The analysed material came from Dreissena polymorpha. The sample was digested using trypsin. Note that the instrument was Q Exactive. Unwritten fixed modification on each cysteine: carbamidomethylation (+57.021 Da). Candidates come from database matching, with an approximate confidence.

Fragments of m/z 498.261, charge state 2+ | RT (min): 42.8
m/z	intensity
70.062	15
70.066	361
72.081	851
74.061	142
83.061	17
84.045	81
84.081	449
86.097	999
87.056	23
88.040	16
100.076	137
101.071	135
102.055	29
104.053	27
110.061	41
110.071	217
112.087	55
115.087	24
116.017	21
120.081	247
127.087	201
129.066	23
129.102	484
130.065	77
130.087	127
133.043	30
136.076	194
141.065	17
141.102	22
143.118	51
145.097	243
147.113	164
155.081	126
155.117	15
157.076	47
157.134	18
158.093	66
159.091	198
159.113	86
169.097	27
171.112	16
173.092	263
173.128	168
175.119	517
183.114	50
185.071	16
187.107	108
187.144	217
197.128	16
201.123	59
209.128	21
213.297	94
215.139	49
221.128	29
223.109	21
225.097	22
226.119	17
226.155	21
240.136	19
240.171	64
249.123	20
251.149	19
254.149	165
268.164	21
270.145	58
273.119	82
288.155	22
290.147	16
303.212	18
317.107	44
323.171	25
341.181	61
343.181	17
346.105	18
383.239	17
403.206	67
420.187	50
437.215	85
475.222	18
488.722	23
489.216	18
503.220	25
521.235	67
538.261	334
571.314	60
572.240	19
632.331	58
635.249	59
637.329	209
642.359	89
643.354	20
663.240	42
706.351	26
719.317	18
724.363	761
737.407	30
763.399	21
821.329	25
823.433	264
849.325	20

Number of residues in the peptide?
It contains 9 residues.

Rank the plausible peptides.
ATVSVTFDR
Confidence in the match: 99%

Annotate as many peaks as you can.
175.119 (y_1), 290.147 (y_2), 437.215 (y_3), 538.261 (y_4), 637.329 (y_5), 724.363 (y_6), 823.433 (y_7), 173.092 (b_2), 158.093 (y_1-NH3), 273.119 (y_2-NH3), 420.187 (y_3-NH3), 521.235 (y_4-NH3), 706.351 (y_6-H2O), 155.081 (b_2-H2O), 254.149 (b_3-H2O), 341.181 (b_4-H2O), 145.097 (a_2), 159.113 (int VS-CO), 169.097 (int VS-H2O), 173.128 (int TV-CO), 183.114 (int TV-H2O), 187.107 (int VS), 201.123 (int TV), 221.128 (int TF-CO), 249.123 (int TF), 270.145 (int TVS-H2O), 288.155 (int TVS), 72.081 (imm. V), 74.061 (imm. T), 88.040 (imm. D), 112.087 (imm. R-NH3), 120.081 (imm. F)

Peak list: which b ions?
b2.